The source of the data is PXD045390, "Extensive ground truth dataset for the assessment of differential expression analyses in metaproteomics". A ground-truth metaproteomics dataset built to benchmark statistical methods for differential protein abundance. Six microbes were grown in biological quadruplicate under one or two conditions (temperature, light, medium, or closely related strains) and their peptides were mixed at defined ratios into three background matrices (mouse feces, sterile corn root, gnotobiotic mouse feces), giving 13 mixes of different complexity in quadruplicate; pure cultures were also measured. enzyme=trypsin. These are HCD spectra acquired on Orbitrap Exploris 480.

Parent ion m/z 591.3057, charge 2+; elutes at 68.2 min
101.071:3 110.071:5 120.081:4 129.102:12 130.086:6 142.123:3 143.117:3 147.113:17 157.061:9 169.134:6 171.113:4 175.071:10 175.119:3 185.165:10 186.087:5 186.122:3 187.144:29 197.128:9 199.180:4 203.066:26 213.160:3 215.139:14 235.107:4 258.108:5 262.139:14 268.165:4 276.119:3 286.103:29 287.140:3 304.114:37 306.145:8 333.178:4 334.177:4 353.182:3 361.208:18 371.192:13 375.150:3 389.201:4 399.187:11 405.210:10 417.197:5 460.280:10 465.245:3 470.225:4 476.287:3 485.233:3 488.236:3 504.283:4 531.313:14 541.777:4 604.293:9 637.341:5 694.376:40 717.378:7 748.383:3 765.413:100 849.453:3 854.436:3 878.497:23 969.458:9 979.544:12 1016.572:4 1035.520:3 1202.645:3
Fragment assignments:
147.113 y1 +K
262.139 y2 +D
361.208 y3 +V
460.280 y4 +V
531.313 y5 +A
694.376 y6 +Y
765.413 y7 +A
878.497 y8 +I
979.544 y9 +T
203.066 b2 +SD
304.114 b3 +T
417.197 b4 +I
488.236 b5 +A
129.102 y1-H2O
130.086 y1-NH3
748.383 y7-NH3
286.103 b3-H2O
399.187 b4-H2O
470.225 b5-H2O
175.071 a2
276.119 a3
389.201 a4
143.117 internal AV-CO
171.113 internal AV
187.144 internal TI-CO
197.128 internal TI-H2O
215.139 internal TI
235.107 internal AY
306.145 internal AYA
334.177 internal YAV
405.210 internal AYAV
First choice: SDTIAYAVVDK
Reliability: 0.99
Alternative assignments: n/a
PTMs: none
Calculated mass: 1180.5976 Da
Precursor mass error: -0.6 ppm
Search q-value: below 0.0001
Neutral mass: 1180.597 Da
Order not fixed by the main ion series: S1-D2